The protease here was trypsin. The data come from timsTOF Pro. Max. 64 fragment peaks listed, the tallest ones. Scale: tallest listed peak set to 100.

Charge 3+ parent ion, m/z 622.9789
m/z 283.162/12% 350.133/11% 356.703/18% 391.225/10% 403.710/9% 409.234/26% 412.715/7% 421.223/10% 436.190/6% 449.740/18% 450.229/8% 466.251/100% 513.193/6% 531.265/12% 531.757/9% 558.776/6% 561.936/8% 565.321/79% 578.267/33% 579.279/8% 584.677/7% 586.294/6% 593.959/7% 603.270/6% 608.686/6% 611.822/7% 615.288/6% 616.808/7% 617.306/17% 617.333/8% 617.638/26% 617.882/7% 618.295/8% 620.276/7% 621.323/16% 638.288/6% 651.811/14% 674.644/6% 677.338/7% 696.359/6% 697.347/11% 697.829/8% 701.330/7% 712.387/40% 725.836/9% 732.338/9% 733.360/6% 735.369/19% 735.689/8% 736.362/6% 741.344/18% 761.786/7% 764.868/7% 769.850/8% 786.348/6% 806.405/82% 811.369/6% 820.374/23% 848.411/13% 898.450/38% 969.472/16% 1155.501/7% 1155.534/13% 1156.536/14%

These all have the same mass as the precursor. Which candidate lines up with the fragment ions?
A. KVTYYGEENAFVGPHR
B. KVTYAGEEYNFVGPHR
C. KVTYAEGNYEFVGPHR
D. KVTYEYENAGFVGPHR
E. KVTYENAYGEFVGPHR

Answer: E
Ion matches (b and y): 12 for A, 12 for B, 13 for C, 13 for D and 20 for E.

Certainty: 99%
Peak annotations:
  409.234 y3
  466.251 y4
  565.321 y5
  283.162 y5^2
  712.387 y6
  356.703 y6^2
  421.223 y7^2
  898.450 y8
  531.265 y9^2
  769.850 y13^2
  820.374 y14^2
  621.323 b5
  735.369 b6
  806.405 b7
  403.710 b7^2
  969.472 b8
  1155.534 b10
  578.267 b10^2
  651.811 b11^2
  701.330 b12^2
  615.288 y11-NH3^2
  811.369 y14-H2O^2
  617.306 precursor-NH3^3
  350.133 YGE internal
  617.638 precursor-NH3^3 M+1
  1156.536 b10 M+1